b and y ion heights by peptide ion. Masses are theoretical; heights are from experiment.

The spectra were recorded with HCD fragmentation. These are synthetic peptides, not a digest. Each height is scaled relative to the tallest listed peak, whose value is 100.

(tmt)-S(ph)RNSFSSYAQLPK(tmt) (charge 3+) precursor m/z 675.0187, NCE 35
{237.168, 12} [y2(2+)],
{376.276, 20} [y1],
{473.328, 100} [y2],
{494.726, 1} [b6(2+)],
{538.242, 1} [b7(2+)],
{586.413, 12} [y3],
{619.774, 2} [b8(2+)],
{655.292, 6} [b9(2+)],
{714.471, 5} [y4],
{719.322, 9} [b10(2+)],
{735.893, 1} [y11(2+)],
{775.864, 1} [b11(2+)],
{785.508, 4} [y5]

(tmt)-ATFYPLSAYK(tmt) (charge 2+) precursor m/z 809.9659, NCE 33
{301.207, 43} [b1],
{376.276, 39} [y1],
{402.255, 43} [b2],
{454.276, 3} [y6(2+)],
{535.808, 2} [y7(2+)],
{539.339, 27} [y2],
{549.323, 70} [b3],
{610.376, 18} [y3],
{697.408, 27} [y4],
{712.387, 86} [b4],
{907.545, 100} [y6],
{922.524, 9} [b6],
{1009.556, 8} [b7],
{1070.608, 20} [y7],
{1080.593, 6} [b8],
{1217.677, 8} [y8],
{1243.656, 3} [b9],
{1318.724, 9} [y9]

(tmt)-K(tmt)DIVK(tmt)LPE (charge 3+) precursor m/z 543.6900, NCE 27
{245.113, 17} [y2],
{294.218, 8} [b1(2+)],
{351.731, 100} [b2(2+)],
{358.197, 3} [y3],
{408.273, 20} [b3(2+)],
{457.807, 19} [b4(2+)],
{636.436, 13} [b5(2+)],
{692.978, 20} [b6(2+)],
{715.455, 9} [y4],
{814.524, 9} [y5],
{815.539, 4} [b3],
{927.608, 27} [y6],
{1042.635, 3} [y7]

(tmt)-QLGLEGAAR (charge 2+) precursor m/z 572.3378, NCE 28
{175.119, 84} [y1],
{246.156, 4} [y2],
{358.229, 70} [b1],
{374.215, 100} [y4],
{471.313, 36} [b2],
{503.257, 7} [y5],
{528.334, 17} [b3],
{616.341, 6} [y6],
{641.418, 24} [b4],
{673.363, 39} [y7],
{770.461, 53} [b5],
{786.447, 49} [y8],
{827.482, 19} [b6],
{898.520, 25} [b7],
{969.557, 28} [b8]

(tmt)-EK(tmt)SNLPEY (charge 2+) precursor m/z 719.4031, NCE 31
{182.081, 3} [y1],
{311.124, 3} [y2],
{359.213, 6} [b1],
{408.177, 38} [y3],
{459.276, 74} [b4(2+)],
{515.818, 100} [b5(2+)],
{521.261, 4} [y4],
{564.345, 15} [b6(2+)],
{628.866, 83} [b7(2+)],
{716.471, 4} [b2],
{803.503, 3} [b3],
{917.546, 47} [b4],
{1030.630, 51} [b5],
{1079.593, 6} [y7],
{1256.725, 1} [b7]